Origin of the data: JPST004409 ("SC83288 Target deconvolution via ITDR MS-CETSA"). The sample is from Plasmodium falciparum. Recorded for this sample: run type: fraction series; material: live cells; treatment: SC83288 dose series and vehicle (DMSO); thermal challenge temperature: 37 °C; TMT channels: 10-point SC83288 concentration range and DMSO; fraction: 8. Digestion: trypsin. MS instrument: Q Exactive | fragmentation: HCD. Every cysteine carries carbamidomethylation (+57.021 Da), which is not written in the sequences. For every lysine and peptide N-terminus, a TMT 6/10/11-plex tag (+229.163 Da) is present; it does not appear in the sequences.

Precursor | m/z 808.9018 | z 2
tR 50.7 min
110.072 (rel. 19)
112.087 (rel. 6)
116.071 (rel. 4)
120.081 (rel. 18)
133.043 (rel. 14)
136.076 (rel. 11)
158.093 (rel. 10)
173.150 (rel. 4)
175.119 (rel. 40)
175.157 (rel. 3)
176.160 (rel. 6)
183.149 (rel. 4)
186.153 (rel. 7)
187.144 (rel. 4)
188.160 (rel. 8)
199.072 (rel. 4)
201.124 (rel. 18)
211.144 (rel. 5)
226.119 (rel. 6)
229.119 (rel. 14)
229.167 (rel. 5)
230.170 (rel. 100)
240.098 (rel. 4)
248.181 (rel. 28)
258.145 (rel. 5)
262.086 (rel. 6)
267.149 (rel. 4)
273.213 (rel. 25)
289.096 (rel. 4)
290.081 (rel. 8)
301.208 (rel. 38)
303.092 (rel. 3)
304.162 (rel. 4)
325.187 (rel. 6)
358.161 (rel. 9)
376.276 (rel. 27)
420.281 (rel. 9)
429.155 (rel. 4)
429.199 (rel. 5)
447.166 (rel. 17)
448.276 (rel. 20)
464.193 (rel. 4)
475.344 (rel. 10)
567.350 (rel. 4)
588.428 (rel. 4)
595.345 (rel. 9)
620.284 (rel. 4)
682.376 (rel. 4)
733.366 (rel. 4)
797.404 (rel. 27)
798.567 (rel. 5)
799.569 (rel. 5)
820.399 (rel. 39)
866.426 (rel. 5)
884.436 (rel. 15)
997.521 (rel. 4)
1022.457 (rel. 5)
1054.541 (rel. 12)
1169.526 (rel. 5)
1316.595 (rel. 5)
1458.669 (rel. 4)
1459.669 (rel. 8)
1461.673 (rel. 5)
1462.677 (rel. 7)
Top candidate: AFFSDSLGVCER - confident, 99%
Formula: C68[13C]4H110N17[15N]O22S; Theoretical neutral mass: 1615.7867 Da; Precursor error: +1.4 ppm; Share of listed intensity explained: 66%; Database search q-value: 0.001; Source protein: Ornithine aminotransferase (OAT, Q6LFH8); Protein positions: 84-95; Organism: Plasmodium falciparum; Observed mass: 1615.789 Da
Labelled peaks:
175.119,y1
304.162,y2
464.193,y3
620.284,y5
733.366,y6
820.399,y7
1022.457,y9
1169.526,y10
1316.595,y11
301.208,b1
448.276,b2
595.345,b3
682.376,b4
797.404,b5
884.436,b6
997.521,b7
1054.541,b8
158.093,y1-NH3
447.166,y3-NH3
866.426,b6-H2O
273.213,a1
420.281,a2
567.350,a3
201.124,internal-SL
258.145,internal-SLG
262.086,internal-CE-CO
290.081,internal-CE
112.087,imm(R-NH3)
120.081,imm(F)
133.043,imm(C(cam))
230.170,intact tag